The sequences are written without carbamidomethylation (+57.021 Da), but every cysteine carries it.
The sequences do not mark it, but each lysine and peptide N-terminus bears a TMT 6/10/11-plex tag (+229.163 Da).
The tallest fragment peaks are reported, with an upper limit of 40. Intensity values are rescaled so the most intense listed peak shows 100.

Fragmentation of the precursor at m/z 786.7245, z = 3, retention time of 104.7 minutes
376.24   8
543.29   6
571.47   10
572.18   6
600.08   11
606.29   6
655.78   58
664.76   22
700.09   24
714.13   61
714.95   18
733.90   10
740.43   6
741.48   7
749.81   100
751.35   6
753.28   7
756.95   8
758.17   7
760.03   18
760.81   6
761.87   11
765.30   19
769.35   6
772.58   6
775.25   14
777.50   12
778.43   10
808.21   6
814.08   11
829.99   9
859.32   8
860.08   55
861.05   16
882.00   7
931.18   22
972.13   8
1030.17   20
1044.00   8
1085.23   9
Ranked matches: {"QEEAWVIGSVVACPEDSPR": 0.90}
Chemical formula: C99[13C]4H161N26[15N]O34S
Bonds covered: 7 of 18
From protein: Trifunctional purine biosynthetic protein adenosine-3 (Gart, Q64737)
Location: 757-775
Species: Mus musculus
Stretches of unproven order: Q1-V6, G8-V10, P14-S17, P18-R19
Fragment matches: b12²⁺ at 749.81 | b11²⁺ at 714.13 | b10-H2O²⁺ at 655.78 | y7 at 860.08 | y6 at 700.09 | b10²⁺ at 664.76 | y8 at 931.18 | y9 at 1030.17 | y7 isotope at 861.05 | y11-NH3²⁺ or y11-H2O²⁺ at 600.08 | b7 at 1085.23 | b13²⁺ at 829.99 | b6 at 972.13 | b17²⁺ at 1044.00 | b9-H2O²⁺ at 606.29

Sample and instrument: Material from Mus musculus was analysed. Proteins were proteolysed with trypsin. Fragment ions were generated by CID. Low-resolution MS/MS; allow 0.5 m/z on fragment masses.